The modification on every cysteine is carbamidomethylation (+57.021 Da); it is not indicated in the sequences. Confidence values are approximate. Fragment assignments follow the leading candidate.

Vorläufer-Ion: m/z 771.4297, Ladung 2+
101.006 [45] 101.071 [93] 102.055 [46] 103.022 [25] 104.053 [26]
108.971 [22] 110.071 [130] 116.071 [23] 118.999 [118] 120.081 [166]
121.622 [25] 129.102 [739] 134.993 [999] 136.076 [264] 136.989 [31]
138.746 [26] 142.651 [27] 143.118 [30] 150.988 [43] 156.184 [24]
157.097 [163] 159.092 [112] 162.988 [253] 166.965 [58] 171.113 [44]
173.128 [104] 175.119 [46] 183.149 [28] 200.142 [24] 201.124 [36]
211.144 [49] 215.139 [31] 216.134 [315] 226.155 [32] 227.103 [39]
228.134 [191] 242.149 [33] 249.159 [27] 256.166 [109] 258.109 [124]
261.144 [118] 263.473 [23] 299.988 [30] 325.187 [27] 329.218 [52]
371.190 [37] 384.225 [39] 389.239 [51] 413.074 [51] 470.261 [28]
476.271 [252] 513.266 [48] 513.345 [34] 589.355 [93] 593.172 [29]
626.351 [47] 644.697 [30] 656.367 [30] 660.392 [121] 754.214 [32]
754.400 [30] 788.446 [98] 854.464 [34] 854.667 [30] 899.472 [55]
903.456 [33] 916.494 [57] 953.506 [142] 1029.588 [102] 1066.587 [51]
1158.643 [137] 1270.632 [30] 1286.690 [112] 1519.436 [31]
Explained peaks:
261.14 → y2
389.24 → y3
476.27 → y4
589.36 → y5
660.39 → y6
788.45 → y7
1029.59 → y9
1158.64 → y10
1286.69 → y11
157.10 → b2
256.17 → b3
384.23 → b4
513.27 → b5
626.35 → b6
754.40 → b7
953.51 → b9
1066.59 → b10
129.10 → a2
329.22 → ISK internal
371.19 → QEL internal
470.26 → VQEL internal
101.07 → imm Q
102.06 → imm E
Sequence: GVVQELQQAISKLE (0.99)
Elemental formula: C67H116N18O23
Monoisotopic mass: 1540.8461 Da
Error: -0.8 ppm
Share of listed intensity explained: 40%
Bonds covered: 11 of 13
Protein: Elongation factor 1-delta (EEF1D, P29692)
Residues: 96-109
Species: Homo sapiens
Order not fixed by the main ion series: G1-V2, L13-E14

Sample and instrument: The sample was prepared from Homo sapiens. Sample conditions: run type: fraction series; material: ureter tissue; clinical group: healthy; extract: whole tissue protein extract, OFFGel isoelectric focusing prefractionation, tryptic digest; method: Q Exactive, 120 min reversed-phase gradient, DDA; fraction: OFFGel fraction 3. Precursors were fragmented using HCD.